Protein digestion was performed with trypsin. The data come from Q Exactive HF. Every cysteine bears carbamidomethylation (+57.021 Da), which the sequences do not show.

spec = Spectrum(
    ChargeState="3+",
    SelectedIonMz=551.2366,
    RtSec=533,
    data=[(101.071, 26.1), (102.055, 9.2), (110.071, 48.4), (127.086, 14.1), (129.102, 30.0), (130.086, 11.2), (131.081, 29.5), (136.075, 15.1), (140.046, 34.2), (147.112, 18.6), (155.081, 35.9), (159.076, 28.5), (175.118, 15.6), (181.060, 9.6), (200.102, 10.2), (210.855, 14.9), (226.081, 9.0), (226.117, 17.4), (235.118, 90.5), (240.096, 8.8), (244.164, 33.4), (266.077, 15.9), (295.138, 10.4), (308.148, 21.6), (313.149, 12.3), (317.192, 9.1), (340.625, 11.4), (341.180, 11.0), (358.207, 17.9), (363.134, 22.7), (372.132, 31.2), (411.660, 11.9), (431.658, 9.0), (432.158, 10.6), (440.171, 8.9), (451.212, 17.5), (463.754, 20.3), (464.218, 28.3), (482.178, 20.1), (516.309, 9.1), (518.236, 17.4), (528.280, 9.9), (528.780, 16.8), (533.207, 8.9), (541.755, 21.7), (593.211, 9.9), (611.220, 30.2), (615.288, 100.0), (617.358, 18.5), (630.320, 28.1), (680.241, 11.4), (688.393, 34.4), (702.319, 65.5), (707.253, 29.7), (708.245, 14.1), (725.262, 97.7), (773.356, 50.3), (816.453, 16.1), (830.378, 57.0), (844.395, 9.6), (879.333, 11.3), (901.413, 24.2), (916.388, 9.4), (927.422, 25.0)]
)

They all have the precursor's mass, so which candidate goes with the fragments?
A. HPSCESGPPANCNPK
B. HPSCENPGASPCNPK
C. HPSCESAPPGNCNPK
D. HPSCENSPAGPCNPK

The peptide is HPSCENPGASPCNPK (B).

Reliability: 0.99
Peaks accounted for: 102.055: Imm-E; 110.071: Imm-H; 127.086: internal PG-CO; 129.102: y1-H2O; 130.086: y1-NH3; 131.081: internal AS-CO; 147.112: y1; 155.081: internal PG; 159.076: internal AS; 226.117: internal PGA; 235.118: b2; 244.164: y2; 308.148: y5++; 313.149: internal PGAS; 341.180: y3-NH3; 358.207: y3; 363.134: b6++; 372.132: internal PCN; 411.660: b7++; 431.658: b8-NH3++; 440.171: b8++; 464.218: y9++; 482.178: b4; 518.236: y4; 593.211: b5-H2O; 611.220: b5; 615.288: y5; 702.319: y6; 707.253: b6-H2O; 725.262: b6; 773.356: y7; 830.378: y8; 879.333: b8; 927.422: y9